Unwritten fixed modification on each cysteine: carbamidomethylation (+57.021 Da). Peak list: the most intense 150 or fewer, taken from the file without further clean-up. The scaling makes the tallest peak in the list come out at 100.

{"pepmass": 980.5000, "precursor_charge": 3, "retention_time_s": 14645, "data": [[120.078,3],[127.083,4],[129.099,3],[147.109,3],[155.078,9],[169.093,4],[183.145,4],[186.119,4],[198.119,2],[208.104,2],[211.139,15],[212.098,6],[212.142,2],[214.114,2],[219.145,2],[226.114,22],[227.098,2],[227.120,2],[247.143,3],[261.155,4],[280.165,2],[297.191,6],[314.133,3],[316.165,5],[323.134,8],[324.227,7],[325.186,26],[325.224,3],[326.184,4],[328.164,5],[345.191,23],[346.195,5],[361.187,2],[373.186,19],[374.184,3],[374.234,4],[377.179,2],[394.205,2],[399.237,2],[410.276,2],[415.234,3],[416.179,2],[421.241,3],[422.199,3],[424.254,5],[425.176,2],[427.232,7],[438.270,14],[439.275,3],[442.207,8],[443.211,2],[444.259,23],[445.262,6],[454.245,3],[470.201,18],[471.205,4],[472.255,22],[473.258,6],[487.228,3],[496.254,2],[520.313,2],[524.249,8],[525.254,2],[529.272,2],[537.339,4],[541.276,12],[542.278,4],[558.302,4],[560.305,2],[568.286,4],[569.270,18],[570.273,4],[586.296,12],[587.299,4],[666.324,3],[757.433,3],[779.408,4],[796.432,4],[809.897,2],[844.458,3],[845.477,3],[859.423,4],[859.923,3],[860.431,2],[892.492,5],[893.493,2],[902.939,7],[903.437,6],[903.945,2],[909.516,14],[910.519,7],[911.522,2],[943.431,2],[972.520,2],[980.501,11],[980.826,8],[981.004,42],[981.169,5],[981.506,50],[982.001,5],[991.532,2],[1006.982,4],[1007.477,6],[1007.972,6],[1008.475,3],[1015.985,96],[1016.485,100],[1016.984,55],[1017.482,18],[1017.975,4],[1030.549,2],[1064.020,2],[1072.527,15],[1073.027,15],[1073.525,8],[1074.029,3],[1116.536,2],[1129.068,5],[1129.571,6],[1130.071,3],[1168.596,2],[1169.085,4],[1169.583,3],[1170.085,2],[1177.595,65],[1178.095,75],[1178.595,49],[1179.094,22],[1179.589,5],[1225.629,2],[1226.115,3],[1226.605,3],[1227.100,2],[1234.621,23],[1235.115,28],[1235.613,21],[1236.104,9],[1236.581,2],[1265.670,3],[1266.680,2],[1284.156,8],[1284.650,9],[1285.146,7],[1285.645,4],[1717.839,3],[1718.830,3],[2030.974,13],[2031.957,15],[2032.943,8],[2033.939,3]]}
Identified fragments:
m/z 261.155: y(2)
m/z 374.234: y(3)
m/z 560.305: y(5)
m/z 844.458: y(7)
m/z 991.532: y(8)
m/z 1717.839: y(14)
m/z 859.423: y(14)^2+
m/z 902.939: y(15)^2+
m/z 2030.974: y(17)
m/z 1015.985: y(17)^2+
m/z 1072.527: y(18)^2+
m/z 1129.068: y(19)^2+
m/z 1177.595: y(20)^2+
m/z 1234.621: y(21)^2+
m/z 1284.156: y(22)^2+
m/z 373.186: b(4)
m/z 472.255: b(5)
m/z 586.296: b(6)
m/z 796.432: b(8)
m/z 909.516: b(9)
m/z 1006.982: y(17)-18^2+
m/z 1007.477: y(17)-17^2+
m/z 1064.020: y(18)-17^2+
m/z 1168.596: y(20)-18^2+
m/z 1169.085: y(20)-17^2+
m/z 1226.115: y(21)-17^2+
m/z 454.245: b(5)-18
m/z 568.286: b(6)-18
m/z 569.270: b(6)-17
m/z 666.324: b(7)-17
m/z 779.408: b(8)-17
m/z 892.492: b(9)-17
m/z 345.191: a(4)
m/z 444.259: a(5)
m/z 558.302: a(6)
m/z 980.501: precursor^3+
m/z 247.143: int(FV)
m/z 314.133: int(PES)
m/z 316.165: int(PAF)
m/z 324.227: int(PLI)
m/z 325.186: int(NPL)
m/z 361.187: int(FVN)
m/z 415.234: int(PAFV)
m/z 424.254: int(VNPL)
m/z 438.270: int(NPLI)
m/z 120.078: imm(F)
m/z 346.195: a(4) isotope
m/z 439.275: int(NPLI) isotope
m/z 445.262: a(5) isotope
m/z 473.258: b(5) isotope
m/z 570.273: b(6)-17 isotope
m/z 587.299: b(6) isotope
m/z 859.923: y(14)^2+ isotope
m/z 860.431: y(14)^2+ 2nd isotope
m/z 893.493: b(9)-17 isotope
m/z 903.437: y(15)^2+ isotope
m/z 903.945: y(15)^2+ 2nd isotope
m/z 910.519: b(9) isotope
m/z 911.522: b(9) 2nd isotope
m/z 1007.972: y(17)-17^2+ isotope
m/z 1008.475: y(17)-17^2+ 2nd isotope
m/z 1016.485: y(17)^2+ isotope
m/z 1016.984: y(17)^2+ 2nd isotope
m/z 1017.482: y(17)^2+ 3rd isotope
m/z 1073.027: y(18)^2+ isotope
m/z 1073.525: y(18)^2+ 2nd isotope
m/z 1074.029: y(18)^2+ 3rd isotope
m/z 1129.571: y(19)^2+ isotope
m/z 1130.071: y(19)^2+ 2nd isotope
m/z 1169.583: y(20)-17^2+ isotope
m/z 1170.085: y(20)-17^2+ 2nd isotope
m/z 1178.095: y(20)^2+ isotope
m/z 1178.595: y(20)^2+ 2nd isotope
m/z 1179.094: y(20)^2+ 3rd isotope
m/z 1235.115: y(21)^2+ isotope
m/z 1235.613: y(21)^2+ 2nd isotope
m/z 1236.104: y(21)^2+ 3rd isotope
m/z 1284.650: y(22)^2+ isotope
m/z 1285.146: y(22)^2+ 2nd isotope
m/z 1285.645: y(22)^2+ 3rd isotope
m/z 1718.830: y(14) isotope
Top hit: GPAFVNPLIPESPEEEELFRQGELNK, firm, 99%
Modifications: none; Molecular formula: C132H203N33O43; Calculated mass: 2938.4713 Da; Cleavages seen: 13 of 25; Protein match: Acyl-coenzyme A thioesterase 9, mitochondrial (ACOT9, Q9Y305); Position in protein: 212-237; Protein's organism: Homo sapiens; Observed mass: 2938.478 Da

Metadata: The sample material stems from Homo sapiens. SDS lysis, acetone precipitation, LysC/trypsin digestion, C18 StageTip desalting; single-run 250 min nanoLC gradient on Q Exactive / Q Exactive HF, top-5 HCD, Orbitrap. Experimental condition: material: primary fallopian tube epithelial cells. The enzyme used for digestion was trypsin. The method of fragmentation was HCD.